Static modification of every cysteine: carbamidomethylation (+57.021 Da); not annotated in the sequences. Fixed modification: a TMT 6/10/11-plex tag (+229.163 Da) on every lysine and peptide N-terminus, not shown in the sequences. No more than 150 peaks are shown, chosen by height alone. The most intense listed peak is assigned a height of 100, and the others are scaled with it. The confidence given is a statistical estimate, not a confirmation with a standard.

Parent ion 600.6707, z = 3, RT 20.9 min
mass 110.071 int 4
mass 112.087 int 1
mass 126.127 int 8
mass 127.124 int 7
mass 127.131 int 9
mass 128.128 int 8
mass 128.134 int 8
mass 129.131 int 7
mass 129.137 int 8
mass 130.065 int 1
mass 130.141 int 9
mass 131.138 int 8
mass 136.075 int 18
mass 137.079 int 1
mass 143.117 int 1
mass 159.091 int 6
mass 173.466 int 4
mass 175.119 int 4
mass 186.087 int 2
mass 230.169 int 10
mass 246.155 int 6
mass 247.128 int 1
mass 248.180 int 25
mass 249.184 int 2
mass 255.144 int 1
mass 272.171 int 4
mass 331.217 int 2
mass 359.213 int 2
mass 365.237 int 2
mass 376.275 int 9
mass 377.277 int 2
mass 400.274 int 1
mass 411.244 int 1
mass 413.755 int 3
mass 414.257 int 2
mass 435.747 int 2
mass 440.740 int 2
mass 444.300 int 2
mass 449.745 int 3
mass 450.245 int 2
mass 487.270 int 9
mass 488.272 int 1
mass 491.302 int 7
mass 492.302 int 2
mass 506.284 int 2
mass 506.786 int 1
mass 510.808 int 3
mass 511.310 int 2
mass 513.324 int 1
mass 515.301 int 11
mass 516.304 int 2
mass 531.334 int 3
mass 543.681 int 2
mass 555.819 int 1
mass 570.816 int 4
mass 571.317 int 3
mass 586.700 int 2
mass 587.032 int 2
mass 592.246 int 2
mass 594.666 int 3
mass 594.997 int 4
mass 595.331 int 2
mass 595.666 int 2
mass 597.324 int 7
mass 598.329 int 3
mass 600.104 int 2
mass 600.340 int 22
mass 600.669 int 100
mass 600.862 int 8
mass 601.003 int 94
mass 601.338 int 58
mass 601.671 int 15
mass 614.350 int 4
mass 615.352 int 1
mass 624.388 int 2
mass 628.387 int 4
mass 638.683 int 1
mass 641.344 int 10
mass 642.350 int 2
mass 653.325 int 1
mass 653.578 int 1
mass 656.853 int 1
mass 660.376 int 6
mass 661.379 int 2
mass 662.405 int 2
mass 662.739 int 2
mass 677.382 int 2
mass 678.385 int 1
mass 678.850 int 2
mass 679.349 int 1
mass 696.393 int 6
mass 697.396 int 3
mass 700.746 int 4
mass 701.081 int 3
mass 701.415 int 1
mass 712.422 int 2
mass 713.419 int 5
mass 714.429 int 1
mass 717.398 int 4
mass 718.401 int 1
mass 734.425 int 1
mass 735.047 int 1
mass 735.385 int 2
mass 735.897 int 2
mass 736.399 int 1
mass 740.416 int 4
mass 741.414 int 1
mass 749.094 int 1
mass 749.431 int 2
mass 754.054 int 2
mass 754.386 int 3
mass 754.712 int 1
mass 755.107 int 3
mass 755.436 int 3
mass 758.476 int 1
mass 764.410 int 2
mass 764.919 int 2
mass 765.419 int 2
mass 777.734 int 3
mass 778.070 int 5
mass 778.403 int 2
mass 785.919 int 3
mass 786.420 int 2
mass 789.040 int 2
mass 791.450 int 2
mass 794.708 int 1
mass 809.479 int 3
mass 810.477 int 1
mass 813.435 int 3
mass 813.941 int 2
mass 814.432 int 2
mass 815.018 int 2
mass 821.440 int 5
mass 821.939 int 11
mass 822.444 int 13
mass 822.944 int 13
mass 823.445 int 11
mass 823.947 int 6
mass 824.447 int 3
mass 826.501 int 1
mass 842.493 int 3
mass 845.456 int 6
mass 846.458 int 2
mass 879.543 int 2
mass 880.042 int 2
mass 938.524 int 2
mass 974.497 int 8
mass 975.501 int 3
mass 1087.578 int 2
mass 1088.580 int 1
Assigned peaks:
y(1) +R	175.119
y(2) +P	272.171
y(4) +WR	614.350
y(5) +V	713.419
y(6) +L	826.501
y(6)(2+)	413.755
y(9)(2+) +GQE	570.816
y(11)(2+) +SE	678.850
b(1) +T	331.217
b(2) +L	444.300
b(3) +S	531.334
b(4) +E	660.376
b(5) +G	717.398
b(6) +Q	845.456
b(7) +E	974.497
b(8) +L	1087.578
y(2)-NH3	255.144
y(3)-NH3	411.244
y(4)-NH3	597.324
y(5)-NH3	696.393
y(6)-NH3	809.479
y(7)-NH3	938.524
b(3)-H2O	513.324
prec-H2O(3+)	594.666
prec-NH3(3+)	594.997
prec(3+)	600.669
R-NH3 immonium	112.087
W immonium	159.091
whole tag	230.169
reporter ion	126.127
reporter ion	127.124
reporter ion	127.131
reporter ion	128.128
reporter ion	128.134
reporter ion	129.131
reporter ion	129.137
reporter ion	130.141
reporter ion	131.138
y(6)(2+) 13C	414.257
y(9)(2+) 13C	571.317
prec-NH3(3+) 13C	595.331
prec-NH3(3+) 13C2	595.666
y(4)-NH3 13C	598.329
prec(3+) 13C	601.003
prec(3+) 13C2	601.338
prec(3+) 13C3	601.671
y(4) 13C	615.352
b(4) 13C	661.379
y(11)(2+) 13C	679.349
y(5)-NH3 13C	697.396
y(5) 13C	714.429
b(5) 13C	718.401
y(6)-NH3 13C	810.477
b(6) 13C	846.458
b(7) 13C	975.501
b(8) 13C	1088.580
Ranking: {"TLSEGQELVWRPR": "99%"}
Modified residues: only the fixed ones | Chemical formula: C77[13C]4H131N22[15N]O23 | Species: Chaetomium thermophilum | Measured neutral mass: 1798.990 Da | Stretches of unproven order: W10-R11

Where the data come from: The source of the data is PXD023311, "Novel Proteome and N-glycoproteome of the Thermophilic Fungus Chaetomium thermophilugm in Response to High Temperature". Sample species: Thermochaetoides thermophila. Recorded for this sample: strain: CGMCC 3.17990; material: mycelium; medium: CCM medium; time: 3 days growth; temperature: 30, 50 and 55 °C mixed in one TMT set; fraction: 12. The peptides come from proteins digested with trypsin. For these measurements the instrument was Q Exactive Plus and fragmentation was done by HCD.